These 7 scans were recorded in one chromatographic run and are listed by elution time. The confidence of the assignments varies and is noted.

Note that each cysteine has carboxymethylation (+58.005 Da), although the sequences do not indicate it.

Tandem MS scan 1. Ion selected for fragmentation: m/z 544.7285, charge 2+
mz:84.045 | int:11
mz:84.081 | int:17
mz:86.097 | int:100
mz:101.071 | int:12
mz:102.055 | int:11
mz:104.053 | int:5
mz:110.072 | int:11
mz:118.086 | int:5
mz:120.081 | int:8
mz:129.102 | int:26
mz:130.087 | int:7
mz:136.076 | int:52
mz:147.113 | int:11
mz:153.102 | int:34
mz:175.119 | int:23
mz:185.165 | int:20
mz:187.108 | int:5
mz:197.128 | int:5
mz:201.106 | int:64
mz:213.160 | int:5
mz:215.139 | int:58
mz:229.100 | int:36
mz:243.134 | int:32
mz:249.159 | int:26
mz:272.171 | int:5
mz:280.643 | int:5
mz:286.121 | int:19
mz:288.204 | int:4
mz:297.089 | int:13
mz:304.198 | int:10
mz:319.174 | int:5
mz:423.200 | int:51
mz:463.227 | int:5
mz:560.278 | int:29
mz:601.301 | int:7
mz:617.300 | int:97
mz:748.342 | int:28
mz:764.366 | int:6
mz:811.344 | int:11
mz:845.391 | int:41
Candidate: YCYGPQGSR
Conf.: 90%
Runners-up: -
Peak assignments:
mz:84.045 | int:11 | ann:Q-NH3 immonium
mz:84.081 | int:17 | ann:n/a
mz:86.097 | int:100 | ann:n/a
mz:101.071 | int:12 | ann:Q immonium
mz:102.055 | int:11 | ann:n/a
mz:104.053 | int:5 | ann:n/a
mz:110.072 | int:11 | ann:n/a
mz:118.086 | int:5 | ann:n/a
mz:120.081 | int:8 | ann:n/a
mz:129.102 | int:26 | ann:n/a
mz:130.087 | int:7 | ann:n/a
mz:136.076 | int:52 | ann:Y immonium
mz:147.113 | int:11 | ann:n/a
mz:153.102 | int:34 | ann:n/a
mz:175.119 | int:23 | ann:y(1)
mz:185.165 | int:20 | ann:n/a
mz:187.108 | int:5 | ann:n/a
mz:197.128 | int:5 | ann:n/a
mz:201.106 | int:64 | ann:n/a
mz:213.160 | int:5 | ann:n/a
mz:215.139 | int:58 | ann:n/a
mz:229.100 | int:36 | ann:n/a
mz:243.134 | int:32 | ann:n/a
mz:249.159 | int:26 | ann:n/a
mz:272.171 | int:5 | ann:n/a
mz:280.643 | int:5 | ann:n/a
mz:286.121 | int:19 | ann:n/a
mz:288.204 | int:4 | ann:n/a
mz:297.089 | int:13 | ann:a(2)
mz:304.198 | int:10 | ann:n/a
mz:319.174 | int:5 | ann:y(3)
mz:423.200 | int:51 | ann:n/a
mz:463.227 | int:5 | ann:n/a
mz:560.278 | int:29 | ann:n/a
mz:601.301 | int:7 | ann:y(6)
mz:617.300 | int:97 | ann:n/a
mz:748.342 | int:28 | ann:n/a
mz:764.366 | int:6 | ann:y(7)
mz:811.344 | int:11 | ann:n/a
mz:845.391 | int:41 | ann:n/a
Likely co-fragmented peptide: LEPMGPGSSGR [z=2] - b(2) = 243.134, y(5) = 463.227, y(6) = 560.278, y(7) = 617.300, y(8) = 748.342, y(9) = 845.391

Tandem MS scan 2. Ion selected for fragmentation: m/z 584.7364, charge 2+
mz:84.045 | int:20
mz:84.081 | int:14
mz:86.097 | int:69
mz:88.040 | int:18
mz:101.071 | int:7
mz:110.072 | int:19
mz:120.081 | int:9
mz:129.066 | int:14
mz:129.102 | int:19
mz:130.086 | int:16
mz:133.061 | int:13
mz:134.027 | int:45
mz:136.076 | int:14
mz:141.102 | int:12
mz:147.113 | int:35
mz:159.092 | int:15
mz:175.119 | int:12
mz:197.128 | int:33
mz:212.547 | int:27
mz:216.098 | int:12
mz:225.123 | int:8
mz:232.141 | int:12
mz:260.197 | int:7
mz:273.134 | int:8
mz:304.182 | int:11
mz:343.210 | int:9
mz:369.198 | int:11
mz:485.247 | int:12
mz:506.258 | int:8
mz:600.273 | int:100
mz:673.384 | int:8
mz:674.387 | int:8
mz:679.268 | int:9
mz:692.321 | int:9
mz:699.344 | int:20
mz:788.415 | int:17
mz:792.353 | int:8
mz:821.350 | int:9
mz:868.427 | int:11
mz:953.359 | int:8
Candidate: TNCLDCLDR
Conf.: 98%
Runners-up: -
Peak assignments:
mz:84.045 | int:20 | ann:n/a
mz:84.081 | int:14 | ann:n/a
mz:86.097 | int:69 | ann:L/I immonium
mz:88.040 | int:18 | ann:D immonium
mz:101.071 | int:7 | ann:n/a
mz:110.072 | int:19 | ann:n/a
mz:120.081 | int:9 | ann:n/a
mz:129.066 | int:14 | ann:n/a
mz:129.102 | int:19 | ann:n/a
mz:130.086 | int:16 | ann:n/a
mz:133.061 | int:13 | ann:n/a
mz:134.027 | int:45 | ann:n/a
mz:136.076 | int:14 | ann:n/a
mz:141.102 | int:12 | ann:n/a
mz:147.113 | int:35 | ann:n/a
mz:159.092 | int:15 | ann:n/a
mz:175.119 | int:12 | ann:y(1)
mz:197.128 | int:33 | ann:n/a
mz:212.547 | int:27 | ann:n/a
mz:216.098 | int:12 | ann:b(2)
mz:225.123 | int:8 | ann:n/a
mz:232.141 | int:12 | ann:n/a
mz:260.197 | int:7 | ann:n/a
mz:273.134 | int:8 | ann:n/a
mz:304.182 | int:11 | ann:n/a
mz:343.210 | int:9 | ann:n/a
mz:369.198 | int:11 | ann:n/a
mz:485.247 | int:12 | ann:n/a
mz:506.258 | int:8 | ann:n/a
mz:600.273 | int:100 | ann:n/a
mz:673.384 | int:8 | ann:n/a
mz:674.387 | int:8 | ann:n/a
mz:679.268 | int:9 | ann:y(5)
mz:692.321 | int:9 | ann:n/a
mz:699.344 | int:20 | ann:n/a
mz:788.415 | int:17 | ann:n/a
mz:792.353 | int:8 | ann:y(6)
mz:821.350 | int:9 | ann:n/a
mz:868.427 | int:11 | ann:n/a
mz:953.359 | int:8 | ann:y(7)

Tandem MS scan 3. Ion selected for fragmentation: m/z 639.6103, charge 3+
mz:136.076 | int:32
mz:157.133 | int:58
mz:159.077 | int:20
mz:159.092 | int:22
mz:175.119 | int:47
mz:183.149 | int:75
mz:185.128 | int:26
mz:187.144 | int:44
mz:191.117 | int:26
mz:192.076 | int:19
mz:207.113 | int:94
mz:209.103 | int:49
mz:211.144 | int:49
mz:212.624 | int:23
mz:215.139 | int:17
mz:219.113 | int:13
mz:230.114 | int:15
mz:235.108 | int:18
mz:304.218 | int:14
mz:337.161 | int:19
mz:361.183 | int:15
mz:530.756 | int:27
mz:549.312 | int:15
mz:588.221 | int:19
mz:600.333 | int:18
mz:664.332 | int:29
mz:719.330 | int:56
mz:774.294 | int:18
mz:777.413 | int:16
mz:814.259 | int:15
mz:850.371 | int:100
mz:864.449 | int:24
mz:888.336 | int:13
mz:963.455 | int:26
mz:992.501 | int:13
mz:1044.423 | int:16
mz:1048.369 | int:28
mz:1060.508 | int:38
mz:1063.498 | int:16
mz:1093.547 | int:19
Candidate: AHQLVMEGYNWCHDR
Conf.: 99%
Runners-up: -
Peak assignments:
mz:136.076 | int:32 | ann:Y immonium
mz:157.133 | int:58 | ann:n/a
mz:159.077 | int:20 | ann:n/a
mz:159.092 | int:22 | ann:W immonium
mz:175.119 | int:47 | ann:y(1)
mz:183.149 | int:75 | ann:n/a
mz:185.128 | int:26 | ann:n/a
mz:187.144 | int:44 | ann:n/a
mz:191.117 | int:26 | ann:n/a
mz:192.076 | int:19 | ann:n/a
mz:207.113 | int:94 | ann:n/a
mz:209.103 | int:49 | ann:b(2)
mz:211.144 | int:49 | ann:n/a
mz:212.624 | int:23 | ann:n/a
mz:215.139 | int:17 | ann:n/a
mz:219.113 | int:13 | ann:n/a
mz:230.114 | int:15 | ann:n/a
mz:235.108 | int:18 | ann:n/a
mz:304.218 | int:14 | ann:n/a
mz:337.161 | int:19 | ann:b(3)
mz:361.183 | int:15 | ann:n/a
mz:530.756 | int:27 | ann:n/a
mz:549.312 | int:15 | ann:b(5)
mz:588.221 | int:19 | ann:y(4)
mz:600.333 | int:18 | ann:n/a
mz:664.332 | int:29 | ann:n/a
mz:719.330 | int:56 | ann:n/a
mz:774.294 | int:18 | ann:y(5)
mz:777.413 | int:16 | ann:n/a
mz:814.259 | int:15 | ann:n/a
mz:850.371 | int:100 | ann:n/a
mz:864.449 | int:24 | ann:n/a
mz:888.336 | int:13 | ann:y(6)
mz:963.455 | int:26 | ann:n/a
mz:992.501 | int:13 | ann:n/a
mz:1044.423 | int:16 | ann:n/a
mz:1048.369 | int:28 | ann:n/a
mz:1060.508 | int:38 | ann:n/a
mz:1063.498 | int:16 | ann:n/a
mz:1093.547 | int:19 | ann:n/a
Likely co-fragmented peptide: AITGASLADIM[+15.9949]AK [z=2] - b(2) = 185.128, y(6) = 664.332, y(7) = 777.413, y(8) = 864.449, y(10) = 992.501, y(11) = 1093.547

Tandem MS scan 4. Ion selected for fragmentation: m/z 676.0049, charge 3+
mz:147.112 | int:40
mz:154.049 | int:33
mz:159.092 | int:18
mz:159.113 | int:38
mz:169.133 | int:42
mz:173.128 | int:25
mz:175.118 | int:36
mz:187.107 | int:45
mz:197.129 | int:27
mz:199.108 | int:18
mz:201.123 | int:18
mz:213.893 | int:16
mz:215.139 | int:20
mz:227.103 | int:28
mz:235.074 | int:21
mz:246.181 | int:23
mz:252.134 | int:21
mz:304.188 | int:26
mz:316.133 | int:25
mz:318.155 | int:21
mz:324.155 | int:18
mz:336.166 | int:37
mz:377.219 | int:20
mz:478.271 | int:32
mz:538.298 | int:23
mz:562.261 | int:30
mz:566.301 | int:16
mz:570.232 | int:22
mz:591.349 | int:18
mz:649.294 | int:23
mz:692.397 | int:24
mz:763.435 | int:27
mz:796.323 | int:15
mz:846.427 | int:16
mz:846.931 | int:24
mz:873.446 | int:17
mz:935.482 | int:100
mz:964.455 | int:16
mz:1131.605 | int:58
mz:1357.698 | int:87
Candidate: VSM[+15.9949]PTHPEPVGDATLTMVK
Conf.: 99%
Runners-up: -
Peak assignments:
mz:147.112 | int:40 | ann:y(1)
mz:154.049 | int:33 | ann:n/a
mz:159.092 | int:18 | ann:n/a
mz:159.113 | int:38 | ann:a(2)
mz:169.133 | int:42 | ann:internal PV-CO
mz:173.128 | int:25 | ann:n/a
mz:175.118 | int:36 | ann:n/a
mz:187.107 | int:45 | ann:b(2)
mz:197.129 | int:27 | ann:internal PV
mz:199.108 | int:18 | ann:internal PT
mz:201.123 | int:18 | ann:n/a
mz:213.893 | int:16 | ann:n/a
mz:215.139 | int:20 | ann:internal TL
mz:227.103 | int:28 | ann:internal PE
mz:235.074 | int:21 | ann:internal SM[+15.9949]
mz:246.181 | int:23 | ann:y(2)
mz:252.134 | int:21 | ann:n/a
mz:304.188 | int:26 | ann:n/a
mz:316.133 | int:25 | ann:b(3)-H2O
mz:318.155 | int:21 | ann:internal PTH-H2O
mz:324.155 | int:18 | ann:internal PEP
mz:336.166 | int:37 | ann:internal PTH
mz:377.219 | int:20 | ann:y(3)
mz:478.271 | int:32 | ann:y(4)
mz:538.298 | int:23 | ann:n/a
mz:562.261 | int:30 | ann:internal PTHPE
mz:566.301 | int:16 | ann:y(11)^2
mz:570.232 | int:22 | ann:n/a
mz:591.349 | int:18 | ann:y(5)
mz:649.294 | int:23 | ann:n/a
mz:692.397 | int:24 | ann:y(6)
mz:763.435 | int:27 | ann:y(7)
mz:796.323 | int:15 | ann:n/a
mz:846.427 | int:16 | ann:n/a
mz:846.931 | int:24 | ann:y(16)^2
mz:873.446 | int:17 | ann:n/a
mz:935.482 | int:100 | ann:y(9)
mz:964.455 | int:16 | ann:n/a
mz:1131.605 | int:58 | ann:y(11)
mz:1357.698 | int:87 | ann:y(13)

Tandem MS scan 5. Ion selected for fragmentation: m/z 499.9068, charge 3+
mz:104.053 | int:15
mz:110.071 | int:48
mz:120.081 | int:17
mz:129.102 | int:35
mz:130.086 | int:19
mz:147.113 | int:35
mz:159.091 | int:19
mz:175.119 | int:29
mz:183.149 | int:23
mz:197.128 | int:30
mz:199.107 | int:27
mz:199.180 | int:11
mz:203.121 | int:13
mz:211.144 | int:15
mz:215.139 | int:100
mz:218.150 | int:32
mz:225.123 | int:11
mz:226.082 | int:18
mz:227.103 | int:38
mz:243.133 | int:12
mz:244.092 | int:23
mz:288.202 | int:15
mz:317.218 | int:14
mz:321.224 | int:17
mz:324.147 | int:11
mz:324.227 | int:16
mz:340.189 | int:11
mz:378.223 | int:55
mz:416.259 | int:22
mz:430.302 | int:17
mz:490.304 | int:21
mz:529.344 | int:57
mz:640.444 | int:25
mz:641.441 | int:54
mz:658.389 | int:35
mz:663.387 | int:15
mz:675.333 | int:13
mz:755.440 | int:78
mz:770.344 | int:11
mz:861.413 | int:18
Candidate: WHHICVTWTTR
Conf.: 60%
Runners-up: -
Peak assignments:
mz:104.053 | int:15 | ann:n/a
mz:110.071 | int:48 | ann:H immonium
mz:120.081 | int:17 | ann:n/a
mz:129.102 | int:35 | ann:n/a
mz:130.086 | int:19 | ann:n/a
mz:147.113 | int:35 | ann:n/a
mz:159.091 | int:19 | ann:W immonium
mz:175.119 | int:29 | ann:y(1)
mz:183.149 | int:23 | ann:n/a
mz:197.128 | int:30 | ann:n/a
mz:199.107 | int:27 | ann:n/a
mz:199.180 | int:11 | ann:n/a
mz:203.121 | int:13 | ann:n/a
mz:211.144 | int:15 | ann:n/a
mz:215.139 | int:100 | ann:n/a
mz:218.150 | int:32 | ann:n/a
mz:225.123 | int:11 | ann:n/a
mz:226.082 | int:18 | ann:n/a
mz:227.103 | int:38 | ann:n/a
mz:243.133 | int:12 | ann:n/a
mz:244.092 | int:23 | ann:n/a
mz:288.202 | int:15 | ann:n/a
mz:317.218 | int:14 | ann:n/a
mz:321.224 | int:17 | ann:n/a
mz:324.147 | int:11 | ann:b(2)
mz:324.227 | int:16 | ann:n/a
mz:340.189 | int:11 | ann:n/a
mz:378.223 | int:55 | ann:n/a
mz:416.259 | int:22 | ann:n/a
mz:430.302 | int:17 | ann:n/a
mz:490.304 | int:21 | ann:n/a
mz:529.344 | int:57 | ann:n/a
mz:640.444 | int:25 | ann:n/a
mz:641.441 | int:54 | ann:n/a
mz:658.389 | int:35 | ann:n/a
mz:663.387 | int:15 | ann:n/a
mz:675.333 | int:13 | ann:n/a
mz:755.440 | int:78 | ann:n/a
mz:770.344 | int:11 | ann:n/a
mz:861.413 | int:18 | ann:n/a
Likely co-fragmented peptide: ELPELLQR [z=2] - b(2) = 243.133, b(3) = 340.189, y(3) = 416.259, y(4) = 529.344, y(5) = 658.389, y(6) = 755.440

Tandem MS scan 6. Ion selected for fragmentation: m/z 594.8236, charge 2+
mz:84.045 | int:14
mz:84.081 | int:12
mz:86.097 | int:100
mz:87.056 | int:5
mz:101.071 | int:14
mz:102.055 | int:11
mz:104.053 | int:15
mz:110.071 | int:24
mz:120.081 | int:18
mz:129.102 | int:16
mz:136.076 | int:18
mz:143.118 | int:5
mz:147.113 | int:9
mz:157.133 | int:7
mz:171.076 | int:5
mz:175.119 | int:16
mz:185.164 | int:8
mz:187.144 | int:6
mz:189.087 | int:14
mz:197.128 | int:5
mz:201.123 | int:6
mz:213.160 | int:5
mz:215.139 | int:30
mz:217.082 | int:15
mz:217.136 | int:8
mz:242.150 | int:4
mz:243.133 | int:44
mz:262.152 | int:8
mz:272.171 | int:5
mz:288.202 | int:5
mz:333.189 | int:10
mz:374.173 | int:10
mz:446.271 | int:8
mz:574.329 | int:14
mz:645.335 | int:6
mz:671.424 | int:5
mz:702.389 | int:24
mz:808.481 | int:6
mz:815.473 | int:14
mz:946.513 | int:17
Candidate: LEMLQQIASR
Conf.: 99%
Runners-up: -
Peak assignments:
mz:84.045 | int:14 | ann:E-H2O immonium
mz:84.081 | int:12 | ann:n/a
mz:86.097 | int:100 | ann:L/I immonium
mz:87.056 | int:5 | ann:n/a
mz:101.071 | int:14 | ann:Q immonium
mz:102.055 | int:11 | ann:E immonium
mz:104.053 | int:15 | ann:M immonium
mz:110.071 | int:24 | ann:n/a
mz:120.081 | int:18 | ann:n/a
mz:129.102 | int:16 | ann:n/a
mz:136.076 | int:18 | ann:n/a
mz:143.118 | int:5 | ann:n/a
mz:147.113 | int:9 | ann:n/a
mz:157.133 | int:7 | ann:n/a
mz:171.076 | int:5 | ann:n/a
mz:175.119 | int:16 | ann:y(1)
mz:185.164 | int:8 | ann:n/a
mz:187.144 | int:6 | ann:n/a
mz:189.087 | int:14 | ann:n/a
mz:197.128 | int:5 | ann:n/a
mz:201.123 | int:6 | ann:n/a
mz:213.160 | int:5 | ann:n/a
mz:215.139 | int:30 | ann:a(2)
mz:217.082 | int:15 | ann:n/a
mz:217.136 | int:8 | ann:n/a
mz:242.150 | int:4 | ann:internal LQ
mz:243.133 | int:44 | ann:b(2)
mz:262.152 | int:8 | ann:y(2)
mz:272.171 | int:5 | ann:n/a
mz:288.202 | int:5 | ann:n/a
mz:333.189 | int:10 | ann:y(3)
mz:374.173 | int:10 | ann:b(3)
mz:446.271 | int:8 | ann:y(4)
mz:574.329 | int:14 | ann:y(5)
mz:645.335 | int:6 | ann:n/a
mz:671.424 | int:5 | ann:n/a
mz:702.389 | int:24 | ann:y(6)
mz:808.481 | int:6 | ann:n/a
mz:815.473 | int:14 | ann:y(7)
mz:946.513 | int:17 | ann:y(8)

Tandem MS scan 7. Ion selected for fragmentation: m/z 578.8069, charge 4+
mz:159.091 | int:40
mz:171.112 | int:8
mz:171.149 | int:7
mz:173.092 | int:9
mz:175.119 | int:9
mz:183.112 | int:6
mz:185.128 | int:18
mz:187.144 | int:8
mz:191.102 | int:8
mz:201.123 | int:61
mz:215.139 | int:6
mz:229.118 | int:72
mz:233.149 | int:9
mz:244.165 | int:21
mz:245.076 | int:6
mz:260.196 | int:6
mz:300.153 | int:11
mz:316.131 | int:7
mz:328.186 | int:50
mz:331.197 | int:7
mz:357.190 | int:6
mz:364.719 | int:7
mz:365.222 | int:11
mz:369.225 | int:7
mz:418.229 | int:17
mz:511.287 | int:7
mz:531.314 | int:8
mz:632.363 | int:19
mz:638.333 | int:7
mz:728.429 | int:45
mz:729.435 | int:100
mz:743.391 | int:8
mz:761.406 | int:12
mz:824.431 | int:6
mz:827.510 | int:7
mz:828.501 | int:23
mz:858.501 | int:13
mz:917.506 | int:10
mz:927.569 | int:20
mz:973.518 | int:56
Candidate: KVAEQTFIKDDYLETLSSPK
Conf.: 45%
Runners-up: KVAEQTFIKDDYLETISSPK (prob. 45%)
The sequence fits with Ile and with Leu.
Peak assignments under the best match:
mz:159.091 | int:40 | ann:n/a
mz:171.112 | int:8 | ann:n/a
mz:171.149 | int:7 | ann:n/a
mz:173.092 | int:9 | ann:n/a
mz:175.119 | int:9 | ann:n/a
mz:183.112 | int:6 | ann:n/a
mz:185.128 | int:18 | ann:n/a
mz:187.144 | int:8 | ann:n/a
mz:191.102 | int:8 | ann:n/a
mz:201.123 | int:61 | ann:n/a
mz:215.139 | int:6 | ann:n/a
mz:229.118 | int:72 | ann:n/a
mz:233.149 | int:9 | ann:n/a
mz:244.165 | int:21 | ann:y(2)
mz:245.076 | int:6 | ann:n/a
mz:260.196 | int:6 | ann:n/a
mz:300.153 | int:11 | ann:n/a
mz:316.131 | int:7 | ann:n/a
mz:328.186 | int:50 | ann:n/a
mz:331.197 | int:7 | ann:y(3)
mz:357.190 | int:6 | ann:n/a
mz:364.719 | int:7 | ann:n/a
mz:365.222 | int:11 | ann:n/a
mz:369.225 | int:7 | ann:n/a
mz:418.229 | int:17 | ann:y(4)
mz:511.287 | int:7 | ann:n/a
mz:531.314 | int:8 | ann:y(5)
mz:632.363 | int:19 | ann:y(6)
mz:638.333 | int:7 | ann:b(11)^2
mz:728.429 | int:45 | ann:n/a
mz:729.435 | int:100 | ann:n/a
mz:743.391 | int:8 | ann:y(7)-H2O
mz:761.406 | int:12 | ann:y(7)
mz:824.431 | int:6 | ann:n/a
mz:827.510 | int:7 | ann:n/a
mz:828.501 | int:23 | ann:n/a
mz:858.501 | int:13 | ann:n/a
mz:917.506 | int:10 | ann:b(8)
mz:927.569 | int:20 | ann:n/a
mz:973.518 | int:56 | ann:n/a

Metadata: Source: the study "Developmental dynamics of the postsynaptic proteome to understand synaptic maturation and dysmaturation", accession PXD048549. The study covers Callithrix jacchus and Mus musculus. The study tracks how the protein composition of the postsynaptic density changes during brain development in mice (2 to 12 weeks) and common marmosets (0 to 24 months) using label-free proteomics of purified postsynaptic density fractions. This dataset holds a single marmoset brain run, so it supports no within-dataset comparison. Protease for the digest: trypsin. The fragmentation method was HCD, and the measurements were made on Q Exactive HF-X.